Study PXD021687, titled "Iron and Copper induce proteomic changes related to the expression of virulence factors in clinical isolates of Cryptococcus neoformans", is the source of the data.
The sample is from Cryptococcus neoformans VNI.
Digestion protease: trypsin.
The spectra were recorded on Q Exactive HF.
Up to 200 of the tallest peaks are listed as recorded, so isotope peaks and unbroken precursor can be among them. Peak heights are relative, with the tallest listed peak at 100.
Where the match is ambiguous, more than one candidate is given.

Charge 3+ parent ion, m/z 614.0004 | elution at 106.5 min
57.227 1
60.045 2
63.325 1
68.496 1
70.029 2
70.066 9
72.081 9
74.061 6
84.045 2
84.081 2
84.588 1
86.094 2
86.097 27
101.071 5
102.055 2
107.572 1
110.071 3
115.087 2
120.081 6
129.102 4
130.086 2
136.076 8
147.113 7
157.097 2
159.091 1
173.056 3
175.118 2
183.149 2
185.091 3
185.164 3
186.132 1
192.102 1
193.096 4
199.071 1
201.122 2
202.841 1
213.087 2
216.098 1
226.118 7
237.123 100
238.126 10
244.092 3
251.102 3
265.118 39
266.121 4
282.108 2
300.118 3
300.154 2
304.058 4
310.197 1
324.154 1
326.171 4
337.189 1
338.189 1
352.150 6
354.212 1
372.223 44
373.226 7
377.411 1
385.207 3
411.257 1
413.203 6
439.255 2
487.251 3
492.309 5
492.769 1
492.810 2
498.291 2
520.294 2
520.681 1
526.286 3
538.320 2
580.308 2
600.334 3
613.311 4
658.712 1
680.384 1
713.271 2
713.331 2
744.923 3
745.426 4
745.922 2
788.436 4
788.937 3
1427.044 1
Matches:
- TYSPDLIVHTILDPQK | highly likely, 90%
Mods: none
Elemental formula: C84H134N20O26
Calculated monoisotopic mass: 1838.9778 Da
Error: +0.8 ppm
Backbone bonds with an ion: 6 of 15
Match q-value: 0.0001
Protein: ATP-dependent (S)-NAD(P)H-hydrate dehydratase (CNAG_05097, J9VIT7)
Location: 74-89
Precursor neutral mass: 1838.979 Da
Interpreted peaks: 60.045 = imm(S); 70.066 = imm(P); 72.081 = imm(V); 74.061 = y1^2+; 84.045 = imm(Q-NH3); 84.081 = imm(K-NH3); 86.097 = imm(L/I); 101.071 = imm(Q); 110.071 = imm(H); 129.102 = y1-H2O; 130.086 = y1-NH3; 136.076 = imm(Y); 147.113 = y1; 157.097 = internal-SP-CO; 185.091 = internal-SP; 213.087 = internal-PD; 226.118 = internal-PQ; 237.123 = a2; 238.126 = a2 13C; 251.102 = internal-YS; 265.118 = b2; 266.121 = b2 13C; 282.108 = internal-SPD-H2O; 300.118 = internal-SPD; 324.154 = a3; 326.171 = internal-PDL; 352.150 = b3; 354.212 = y3-H2O; 372.223 = y3; 373.226 = y3 13C; 413.203 = internal-SPDL; 439.255 = internal-PDLI; 487.251 = y4; 538.320 = internal-PDLIV; 600.334 = y5; 744.923 = y13^2+; 745.426 = y13^2+ 13C; 745.922 = y13^2+ 13C2; 788.436 = y14^2+; 788.937 = y14^2+ 13C